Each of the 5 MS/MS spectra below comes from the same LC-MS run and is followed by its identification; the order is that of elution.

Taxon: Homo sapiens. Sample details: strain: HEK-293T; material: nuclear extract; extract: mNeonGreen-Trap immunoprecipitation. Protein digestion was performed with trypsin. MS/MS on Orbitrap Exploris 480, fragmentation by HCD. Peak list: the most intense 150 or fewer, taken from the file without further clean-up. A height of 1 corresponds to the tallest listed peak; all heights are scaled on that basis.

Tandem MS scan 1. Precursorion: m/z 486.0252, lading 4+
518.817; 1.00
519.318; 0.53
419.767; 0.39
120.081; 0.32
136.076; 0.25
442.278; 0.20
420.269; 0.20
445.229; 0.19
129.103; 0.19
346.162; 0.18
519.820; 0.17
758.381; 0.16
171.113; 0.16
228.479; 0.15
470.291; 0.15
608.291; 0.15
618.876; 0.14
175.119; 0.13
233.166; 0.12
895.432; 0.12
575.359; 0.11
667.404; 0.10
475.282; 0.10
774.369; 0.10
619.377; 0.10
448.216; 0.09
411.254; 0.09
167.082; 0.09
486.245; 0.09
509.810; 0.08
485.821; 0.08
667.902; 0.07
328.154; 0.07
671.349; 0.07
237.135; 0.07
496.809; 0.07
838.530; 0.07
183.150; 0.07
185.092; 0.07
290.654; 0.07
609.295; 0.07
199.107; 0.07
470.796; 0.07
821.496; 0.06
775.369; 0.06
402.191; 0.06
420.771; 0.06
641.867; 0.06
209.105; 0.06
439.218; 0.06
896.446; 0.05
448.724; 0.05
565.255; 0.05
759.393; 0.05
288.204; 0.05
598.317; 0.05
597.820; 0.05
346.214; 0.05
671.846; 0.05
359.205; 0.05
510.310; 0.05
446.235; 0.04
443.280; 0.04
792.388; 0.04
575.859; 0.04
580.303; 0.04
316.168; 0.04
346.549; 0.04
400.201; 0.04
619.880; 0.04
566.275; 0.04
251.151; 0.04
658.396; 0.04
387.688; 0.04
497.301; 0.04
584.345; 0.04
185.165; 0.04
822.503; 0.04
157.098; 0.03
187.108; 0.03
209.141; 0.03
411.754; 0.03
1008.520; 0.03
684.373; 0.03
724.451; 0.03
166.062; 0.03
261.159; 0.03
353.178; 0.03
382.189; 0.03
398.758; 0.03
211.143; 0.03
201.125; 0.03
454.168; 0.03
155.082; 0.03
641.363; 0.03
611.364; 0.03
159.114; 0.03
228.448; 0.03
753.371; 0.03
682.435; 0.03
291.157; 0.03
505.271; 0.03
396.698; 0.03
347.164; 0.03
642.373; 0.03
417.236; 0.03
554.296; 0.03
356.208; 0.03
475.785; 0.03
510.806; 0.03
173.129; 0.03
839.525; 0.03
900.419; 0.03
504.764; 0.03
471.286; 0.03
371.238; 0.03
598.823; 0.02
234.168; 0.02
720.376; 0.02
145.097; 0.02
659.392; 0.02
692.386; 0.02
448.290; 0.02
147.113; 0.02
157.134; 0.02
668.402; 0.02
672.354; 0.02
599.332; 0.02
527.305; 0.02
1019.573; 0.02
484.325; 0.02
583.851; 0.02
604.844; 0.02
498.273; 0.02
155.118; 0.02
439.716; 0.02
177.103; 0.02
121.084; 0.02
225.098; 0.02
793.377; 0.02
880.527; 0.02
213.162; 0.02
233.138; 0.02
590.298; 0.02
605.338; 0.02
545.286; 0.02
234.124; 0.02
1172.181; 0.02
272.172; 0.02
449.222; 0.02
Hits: {"AHHVYPSLPTPLLRPSR": "99%"}
Chemical formula: C89H141N27O22
Intensity explained: 60%
Protein's organism: Homo sapiens
Order not fixed by the main ion series: A1-H2, L12-R14, P15-S16
Fragment ions: 175.12 (y1); 359.21 (y3); 371.24 (y6^2+); 838.53 (y7); 419.77 (y7^2+); 470.29 (y8^2+); 518.82 (y9^2+); 346.21 (y9^3+); 575.36 (y10^2+); 618.88 (y11^2+); 667.40 (y12^2+); 209.11 (b2); 346.16 (b3); 445.23 (b4); 608.29 (b5); 353.18 (b6^2+); 792.39 (b7); 396.70 (b7^2+); 497.30 (y4-H2O); 498.27 (y4-NH3); 611.36 (y5-NH3); 724.45 (y6-NH3); 821.50 (y7-NH3); 411.25 (y7-NH3^2+); 509.81 (y9-H2O^2+); 658.40 (y12-H2O^2+); 328.15 (b3-H2O); 774.37 (b7-H2O); 387.69 (b7-H2O^2+); 417.24 (a4); 580.30 (a5); 157.10 (int. PS-CO); 167.08 (int. PS-H2O); 171.11 (int. PT-CO); 173.13 (int. SL-CO); 183.15 (int. LP-CO); 185.09 (int. PS); 199.11 (int. PT); 201.13 (int. SL); 209.14 (int. HV-CO); 211.14 (int. LP); 237.14 (int. HV); 400.20 (int. HVY); 136.08 (imm Y); 346.55 (y9^3+ isotope); 347.16 (b3 isotope); 411.75 (y7-NH3^2+ isotope); 420.27 (y7^2+ isotope); 420.77 (y7^2+ 2nd isotope); 446.24 (b4 isotope); 470.80 (y8^2+ isotope); 510.31 (y9-H2O^2+ isotope); 519.32 (y9^2+ isotope); 519.82 (y9^2+ 2nd isotope); 575.86 (y10^2+ isotope); 609.30 (b5 isotope); 619.38 (y11^2+ isotope); 619.88 (y11^2+ 2nd isotope); 667.90 (y12^2+ isotope); 668.40 (y12^2+ 2nd isotope); 775.37 (b7-H2O isotope); 822.50 (y7-NH3 isotope)

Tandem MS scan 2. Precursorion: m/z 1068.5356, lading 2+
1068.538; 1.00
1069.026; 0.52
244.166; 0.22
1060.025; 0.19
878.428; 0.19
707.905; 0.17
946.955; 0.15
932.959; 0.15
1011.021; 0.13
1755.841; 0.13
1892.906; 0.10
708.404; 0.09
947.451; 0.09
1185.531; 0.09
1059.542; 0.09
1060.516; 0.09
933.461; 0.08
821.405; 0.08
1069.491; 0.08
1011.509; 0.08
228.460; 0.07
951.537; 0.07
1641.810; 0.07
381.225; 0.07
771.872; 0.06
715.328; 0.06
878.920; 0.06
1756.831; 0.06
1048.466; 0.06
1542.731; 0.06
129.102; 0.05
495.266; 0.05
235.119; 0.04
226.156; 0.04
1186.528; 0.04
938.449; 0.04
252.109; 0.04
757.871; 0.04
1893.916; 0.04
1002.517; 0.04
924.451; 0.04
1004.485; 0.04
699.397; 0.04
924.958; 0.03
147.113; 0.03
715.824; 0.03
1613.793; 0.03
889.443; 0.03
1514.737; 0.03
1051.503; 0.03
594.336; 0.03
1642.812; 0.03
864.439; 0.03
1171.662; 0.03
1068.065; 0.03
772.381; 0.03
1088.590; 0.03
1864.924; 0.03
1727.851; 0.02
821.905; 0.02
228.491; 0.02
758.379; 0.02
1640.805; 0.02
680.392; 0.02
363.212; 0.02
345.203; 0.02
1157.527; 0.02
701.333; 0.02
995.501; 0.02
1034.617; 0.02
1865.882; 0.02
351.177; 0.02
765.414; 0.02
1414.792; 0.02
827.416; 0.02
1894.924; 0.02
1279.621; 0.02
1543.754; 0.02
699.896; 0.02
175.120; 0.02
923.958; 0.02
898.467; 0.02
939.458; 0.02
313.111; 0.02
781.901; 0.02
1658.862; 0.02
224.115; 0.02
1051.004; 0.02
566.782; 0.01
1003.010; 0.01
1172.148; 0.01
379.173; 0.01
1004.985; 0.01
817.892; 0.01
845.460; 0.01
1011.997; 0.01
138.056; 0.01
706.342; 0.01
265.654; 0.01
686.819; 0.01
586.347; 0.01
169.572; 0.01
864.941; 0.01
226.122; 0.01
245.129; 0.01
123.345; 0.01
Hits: {"DGSAFEDGLRHPFIVNHPK": "99%"}
Chemical formula: C96H142N28O28
Intensity explained: 67%
Protein's organism: Homo sapiens
Order not fixed by the main ion series: G2-F5, G8-R10, P12-F13
Fragment ions: 147.11 (y1); 244.17 (y2); 381.23 (y3); 495.27 (y4); 594.34 (y5); 951.54 (y8); 1088.59 (y9); 1414.79 (y12); 707.91 (y12^2+); 765.41 (y13^2+); 1658.86 (y14); 1011.02 (y18^2+); 1048.47 (b10); 1185.53 (b11); 715.33 (b13^2+); 1542.73 (b14); 771.87 (b14^2+); 1641.81 (b15); 821.41 (b15^2+); 1755.84 (b16); 878.43 (b16^2+); 1892.91 (b17); 946.96 (b17^2+); 129.10 (y1-H2O); 226.16 (y2-H2O); 363.21 (y3-H2O); 699.40 (y12-NH3^2+); 1002.52 (y18-NH3^2+); 313.11 (b4-H2O); 938.45 (b17-NH3^2+); 1157.53 (a11); 1514.74 (a14); 1727.85 (a16); 1059.54 (parent-H2O^2+); 1060.03 (parent-NH3^2+); 1068.54 (parent^2+); 224.12 (int. NH-CO); 235.12 (int. HP); 245.13 (int. PF); 252.11 (int. NH); 351.18 (int. VNH); 699.90 (y12-NH3^2+ isotope); 708.40 (y12^2+ isotope); 715.82 (b13^2+ isotope); 772.38 (b14^2+ isotope); 821.91 (b15^2+ isotope); 947.45 (b17^2+ isotope); 1003.01 (y18-NH3^2+ isotope); 1186.53 (b11 isotope); 1642.81 (b15 isotope); 1756.83 (b16 isotope); 1893.92 (b17 isotope); 1894.92 (b17 2nd isotope)

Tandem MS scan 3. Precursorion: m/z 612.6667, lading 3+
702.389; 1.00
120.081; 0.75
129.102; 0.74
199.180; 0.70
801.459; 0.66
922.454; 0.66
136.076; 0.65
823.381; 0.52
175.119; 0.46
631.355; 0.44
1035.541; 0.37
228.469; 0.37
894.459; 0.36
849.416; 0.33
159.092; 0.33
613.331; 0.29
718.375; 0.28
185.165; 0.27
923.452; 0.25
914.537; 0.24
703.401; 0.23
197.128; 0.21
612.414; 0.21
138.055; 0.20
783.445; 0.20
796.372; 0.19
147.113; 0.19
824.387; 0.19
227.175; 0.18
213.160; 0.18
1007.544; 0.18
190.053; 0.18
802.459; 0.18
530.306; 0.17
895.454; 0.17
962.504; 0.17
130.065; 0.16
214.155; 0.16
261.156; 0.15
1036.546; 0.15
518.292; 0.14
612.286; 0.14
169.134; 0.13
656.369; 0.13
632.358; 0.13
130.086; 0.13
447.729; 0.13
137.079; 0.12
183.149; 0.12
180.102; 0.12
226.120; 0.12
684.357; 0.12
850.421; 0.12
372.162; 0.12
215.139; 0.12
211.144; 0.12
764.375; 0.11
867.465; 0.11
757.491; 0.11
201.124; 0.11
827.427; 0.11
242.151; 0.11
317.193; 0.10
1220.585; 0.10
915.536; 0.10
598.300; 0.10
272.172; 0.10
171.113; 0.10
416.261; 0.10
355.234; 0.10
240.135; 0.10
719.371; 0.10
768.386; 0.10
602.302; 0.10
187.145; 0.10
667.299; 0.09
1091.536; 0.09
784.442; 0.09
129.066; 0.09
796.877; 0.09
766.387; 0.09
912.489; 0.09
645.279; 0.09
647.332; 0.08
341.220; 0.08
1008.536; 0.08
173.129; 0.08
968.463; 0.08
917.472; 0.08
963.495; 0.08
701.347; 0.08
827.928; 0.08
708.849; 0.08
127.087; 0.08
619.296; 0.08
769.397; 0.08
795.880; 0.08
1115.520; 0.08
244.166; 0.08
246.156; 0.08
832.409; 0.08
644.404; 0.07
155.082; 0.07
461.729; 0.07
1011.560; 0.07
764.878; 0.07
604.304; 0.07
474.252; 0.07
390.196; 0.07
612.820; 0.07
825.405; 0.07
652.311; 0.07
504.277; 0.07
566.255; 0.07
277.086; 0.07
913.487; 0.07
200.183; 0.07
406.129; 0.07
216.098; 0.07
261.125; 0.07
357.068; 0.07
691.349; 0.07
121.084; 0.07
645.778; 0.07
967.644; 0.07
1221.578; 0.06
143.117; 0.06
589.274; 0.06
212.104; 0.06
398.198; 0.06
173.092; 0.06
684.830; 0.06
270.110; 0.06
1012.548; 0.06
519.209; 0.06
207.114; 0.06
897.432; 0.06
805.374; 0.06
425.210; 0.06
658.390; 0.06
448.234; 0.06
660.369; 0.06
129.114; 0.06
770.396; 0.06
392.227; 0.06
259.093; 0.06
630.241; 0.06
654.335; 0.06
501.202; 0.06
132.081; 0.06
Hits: {"GFRNGSFGVLVATNVAAR": "99%"}
Chemical formula: C81H130N26O23
Intensity explained: 35%
Protein's organism: Homo sapiens
Order not fixed by the main ion series: G1-S6, F7-G8
Fragment ions: 175.12 (y1); 246.16 (y2); 317.19 (y3); 416.26 (y4); 530.31 (y5); 631.36 (y6); 702.39 (y7); 801.46 (y8); 914.54 (y9); 619.30 (b6); 823.38 (b8); 922.45 (b9); 461.73 (b9^2+); 1035.54 (b10); 783.45 (y8-H2O); 392.23 (y8-H2O^2+); 805.37 (b8-H2O); 894.46 (a9); 1007.54 (a10); 242.15 (int. VAA); 120.08 (imm F); 129.11 (imm R); 121.08 (imm F isotope); 632.36 (y6 isotope); 784.44 (y8-H2O isotope); 802.46 (y8 isotope); 824.39 (b8 isotope); 915.54 (y9 isotope); 923.45 (b9 isotope); 1036.55 (b10 isotope)
Probably co-isolated: LIQLM(+15.99)EEIMAEKENK/3 at m/z 612.31, with 147.11 (y1); 227.18 (b2); 261.16 (y2); 355.23 (b3); 390.20 (y3); 518.29 (y4); 647.33 (y5); 718.38 (y6); 849.42 (y7); 962.50 (y8); 1091.54 (y9); 1220.59 (y10)

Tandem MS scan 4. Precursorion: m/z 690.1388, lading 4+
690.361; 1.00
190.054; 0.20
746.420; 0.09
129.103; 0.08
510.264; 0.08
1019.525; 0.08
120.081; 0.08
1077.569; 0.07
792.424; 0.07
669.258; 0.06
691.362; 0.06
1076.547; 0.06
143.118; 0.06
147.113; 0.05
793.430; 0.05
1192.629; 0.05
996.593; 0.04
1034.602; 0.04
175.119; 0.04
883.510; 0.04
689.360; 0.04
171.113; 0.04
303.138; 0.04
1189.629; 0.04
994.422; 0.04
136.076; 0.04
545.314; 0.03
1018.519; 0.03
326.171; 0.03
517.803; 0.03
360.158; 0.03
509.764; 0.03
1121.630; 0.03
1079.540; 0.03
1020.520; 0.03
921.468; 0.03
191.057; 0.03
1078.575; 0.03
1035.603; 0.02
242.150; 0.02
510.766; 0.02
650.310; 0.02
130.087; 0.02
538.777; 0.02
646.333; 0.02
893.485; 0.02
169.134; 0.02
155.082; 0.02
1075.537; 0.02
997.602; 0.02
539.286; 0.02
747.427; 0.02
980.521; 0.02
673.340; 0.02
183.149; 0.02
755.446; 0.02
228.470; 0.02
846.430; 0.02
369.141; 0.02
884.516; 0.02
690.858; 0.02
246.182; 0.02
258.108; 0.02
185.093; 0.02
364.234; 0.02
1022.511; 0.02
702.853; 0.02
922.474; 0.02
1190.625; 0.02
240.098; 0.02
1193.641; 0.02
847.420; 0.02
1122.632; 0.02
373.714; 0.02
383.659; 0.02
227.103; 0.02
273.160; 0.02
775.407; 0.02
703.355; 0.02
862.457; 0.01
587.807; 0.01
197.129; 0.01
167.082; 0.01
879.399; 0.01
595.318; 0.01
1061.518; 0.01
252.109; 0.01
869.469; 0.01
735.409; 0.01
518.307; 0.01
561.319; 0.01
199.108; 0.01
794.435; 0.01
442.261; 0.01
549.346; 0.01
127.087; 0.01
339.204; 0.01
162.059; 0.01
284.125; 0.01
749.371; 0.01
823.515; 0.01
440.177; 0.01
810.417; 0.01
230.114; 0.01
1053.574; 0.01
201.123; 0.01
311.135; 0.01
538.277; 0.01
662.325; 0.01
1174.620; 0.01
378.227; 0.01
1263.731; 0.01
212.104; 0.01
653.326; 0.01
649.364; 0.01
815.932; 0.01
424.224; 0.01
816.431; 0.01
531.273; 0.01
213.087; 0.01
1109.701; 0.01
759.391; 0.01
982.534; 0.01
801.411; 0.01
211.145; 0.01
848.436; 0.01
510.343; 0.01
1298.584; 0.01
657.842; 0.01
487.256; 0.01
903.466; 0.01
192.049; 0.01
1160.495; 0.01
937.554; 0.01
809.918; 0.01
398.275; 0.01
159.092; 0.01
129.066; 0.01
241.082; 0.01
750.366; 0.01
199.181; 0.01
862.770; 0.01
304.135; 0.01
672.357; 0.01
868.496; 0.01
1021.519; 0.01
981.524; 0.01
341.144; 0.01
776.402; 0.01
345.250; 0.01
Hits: {"KAVVM(+15.99)PLQLIQEQAASPNAEIHILK": "90%"}
Chemical formula: C123H209N33O36S
Intensity explained: 14%
Protein's organism: Homo sapiens
Order not fixed by the main ion series: K1-V4, P6-L7, I10-A15, A19-I21, H22-L24
Fragment ions: 147.11 (y1); 510.34 (y4); 823.52 (y7); 937.55 (y8); 1034.60 (y9); 517.80 (y9^2+); 1121.63 (y10); 561.32 (y10^2+); 398.28 (b4); 545.31 (b5); 273.16 (b5^2+); 755.45 (b7); 378.23 (b7^2+); 883.51 (b8); 442.26 (b8^2+); 996.59 (b9); 129.10 (y1-H2O); 130.09 (y1-NH3); 815.93 (y15-H2O^2+); 518.31 (y9^2+ isotope); 816.43 (y15-H2O^2+ isotope); 884.52 (b8 isotope); 997.60 (b9 isotope); 1035.60 (y9 isotope); 1122.63 (y10 isotope)

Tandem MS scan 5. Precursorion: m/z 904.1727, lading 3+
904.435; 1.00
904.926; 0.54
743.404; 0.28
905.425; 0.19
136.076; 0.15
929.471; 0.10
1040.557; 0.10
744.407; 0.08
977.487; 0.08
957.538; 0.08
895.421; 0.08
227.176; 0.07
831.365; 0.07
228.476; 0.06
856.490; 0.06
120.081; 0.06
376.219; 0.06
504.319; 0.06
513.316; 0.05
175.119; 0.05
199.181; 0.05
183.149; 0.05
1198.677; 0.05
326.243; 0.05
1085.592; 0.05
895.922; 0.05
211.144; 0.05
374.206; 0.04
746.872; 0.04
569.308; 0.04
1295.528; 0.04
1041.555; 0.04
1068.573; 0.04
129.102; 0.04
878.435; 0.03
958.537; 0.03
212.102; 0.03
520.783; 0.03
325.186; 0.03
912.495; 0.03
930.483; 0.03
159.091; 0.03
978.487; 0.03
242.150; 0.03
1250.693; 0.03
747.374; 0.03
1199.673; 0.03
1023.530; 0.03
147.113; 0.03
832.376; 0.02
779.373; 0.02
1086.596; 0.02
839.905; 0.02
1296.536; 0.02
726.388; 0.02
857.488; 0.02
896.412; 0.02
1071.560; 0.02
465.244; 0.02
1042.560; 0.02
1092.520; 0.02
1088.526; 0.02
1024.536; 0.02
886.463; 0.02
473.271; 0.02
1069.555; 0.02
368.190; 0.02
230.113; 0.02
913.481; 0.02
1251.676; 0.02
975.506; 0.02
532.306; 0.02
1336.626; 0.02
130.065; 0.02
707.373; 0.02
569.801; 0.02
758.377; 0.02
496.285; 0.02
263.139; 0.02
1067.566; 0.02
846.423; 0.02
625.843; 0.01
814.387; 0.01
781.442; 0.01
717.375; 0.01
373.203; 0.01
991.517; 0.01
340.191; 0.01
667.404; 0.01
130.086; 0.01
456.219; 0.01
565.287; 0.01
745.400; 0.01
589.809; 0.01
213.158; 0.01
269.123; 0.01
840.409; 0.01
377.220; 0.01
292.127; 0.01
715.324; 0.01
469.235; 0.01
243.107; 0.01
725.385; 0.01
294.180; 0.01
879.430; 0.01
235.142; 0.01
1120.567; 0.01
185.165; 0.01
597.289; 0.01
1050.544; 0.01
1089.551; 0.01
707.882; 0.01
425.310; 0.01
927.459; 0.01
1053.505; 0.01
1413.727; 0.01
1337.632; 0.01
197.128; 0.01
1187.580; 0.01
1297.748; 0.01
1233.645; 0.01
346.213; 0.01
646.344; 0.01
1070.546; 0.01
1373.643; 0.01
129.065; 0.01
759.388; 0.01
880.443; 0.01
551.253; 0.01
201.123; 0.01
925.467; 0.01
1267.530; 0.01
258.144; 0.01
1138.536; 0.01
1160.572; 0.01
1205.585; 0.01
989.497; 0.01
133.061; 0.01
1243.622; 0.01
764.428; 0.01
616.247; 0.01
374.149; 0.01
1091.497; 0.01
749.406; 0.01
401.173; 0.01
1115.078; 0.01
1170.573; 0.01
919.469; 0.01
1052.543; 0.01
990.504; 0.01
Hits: {"LIVVNQNMQPLYVLQTLPNGVTQK": "99%"}
Chemical formula: C122H204N32O35S
Intensity explained: 34%
Protein's organism: Homo sapiens
Order not fixed by the main ion series: N5-M8, P10-L11, G20-V21, T22-Q23
Fragment ions: 147.11 (y1); 376.22 (y3); 532.31 (y5); 646.34 (y6); 743.40 (y7); 856.49 (y8); 957.54 (y9); 1085.59 (y10); 1198.68 (y11); 1297.75 (y12); 227.18 (b2); 326.24 (b3); 425.31 (b4); 912.50 (b8); 1040.56 (b9); 1250.69 (b11); 129.10 (y1-H2O); 130.09 (y1-NH3); 258.14 (y2-NH3); 725.39 (y7-H2O); 1068.57 (y10-NH3); 764.43 (b7-NH3); 1023.53 (b9-NH3); 199.18 (a2); 183.15 (int. PL-CO); 185.17 (int. IV-CO); 201.12 (int. VT); 211.14 (int. PL); 212.10 (int. PN); 213.16 (int. IV); 230.11 (int. QT); 235.14 (int. YV-CO); 242.15 (int. LQ); 243.11 (int. NQ); 263.14 (int. YV); 269.12 (int. PNG); 325.19 (int. LPN); 368.19 (int. PNGV); 374.15 (int. QNM); 374.21 (int. PLY); 456.22 (int. VNQN); 136.08 (imm Y); 377.22 (y3 isotope); 744.41 (y7 isotope); 857.49 (y8 isotope); 958.54 (y9 isotope); 1024.54 (b9-NH3 isotope); 1041.56 (b9 isotope); 1042.56 (b9 2nd isotope); 1086.60 (y10 isotope); 1199.67 (y11 isotope)